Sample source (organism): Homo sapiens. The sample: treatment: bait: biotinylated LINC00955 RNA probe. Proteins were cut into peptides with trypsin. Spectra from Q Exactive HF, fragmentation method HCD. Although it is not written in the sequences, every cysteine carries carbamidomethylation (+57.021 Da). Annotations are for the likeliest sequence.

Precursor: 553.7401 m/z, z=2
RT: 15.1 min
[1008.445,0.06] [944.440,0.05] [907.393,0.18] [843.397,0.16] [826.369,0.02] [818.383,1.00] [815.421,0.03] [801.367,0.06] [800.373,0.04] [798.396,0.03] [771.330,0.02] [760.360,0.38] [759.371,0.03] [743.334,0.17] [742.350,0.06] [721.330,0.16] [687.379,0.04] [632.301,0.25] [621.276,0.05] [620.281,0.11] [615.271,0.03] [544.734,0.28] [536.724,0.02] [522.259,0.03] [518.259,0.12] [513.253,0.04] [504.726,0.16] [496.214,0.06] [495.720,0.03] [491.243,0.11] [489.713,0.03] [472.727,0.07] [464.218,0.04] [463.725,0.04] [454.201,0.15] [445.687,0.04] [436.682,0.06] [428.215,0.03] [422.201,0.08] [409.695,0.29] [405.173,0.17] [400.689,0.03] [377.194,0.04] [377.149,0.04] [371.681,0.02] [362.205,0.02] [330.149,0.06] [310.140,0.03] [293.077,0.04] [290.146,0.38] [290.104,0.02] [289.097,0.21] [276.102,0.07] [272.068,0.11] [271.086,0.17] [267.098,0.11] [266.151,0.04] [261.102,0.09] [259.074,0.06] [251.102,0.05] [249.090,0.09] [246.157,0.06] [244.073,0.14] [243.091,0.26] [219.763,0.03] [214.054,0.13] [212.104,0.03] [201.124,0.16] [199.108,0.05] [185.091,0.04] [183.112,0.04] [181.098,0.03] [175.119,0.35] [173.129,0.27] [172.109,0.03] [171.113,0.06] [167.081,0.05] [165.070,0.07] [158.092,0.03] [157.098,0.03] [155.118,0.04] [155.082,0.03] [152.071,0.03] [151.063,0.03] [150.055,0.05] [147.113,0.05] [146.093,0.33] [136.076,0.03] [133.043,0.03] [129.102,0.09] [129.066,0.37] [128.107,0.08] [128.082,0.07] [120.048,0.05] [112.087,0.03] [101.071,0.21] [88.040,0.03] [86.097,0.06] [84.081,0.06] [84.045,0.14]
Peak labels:
84.045: immonium E-H2O
101.071: a1
112.087: immonium R-NH3
133.043: immonium C(cam)
158.092: y1-NH3
175.119: y1
246.157: y2
261.102: a2
271.086: b2-H2O
272.068: b2-NH3
289.097: b2
377.194: y3
400.689: y7-H2O++
409.695: y7++
489.713: y8++
491.243: y4
544.734: prec-H2O++
620.281: y5
721.330: y6
800.373: y7-H2O
818.383: y7
Possible sequences:
1) QCPTENMAR	0.99
Elemental formula: C42H71N15O16S2 | Calculated monoisotopic mass: 1105.4645 Da | Matched intensity: 35% | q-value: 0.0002 | Protein's organism: Homo sapiens | Observed mass: 1105.466 Da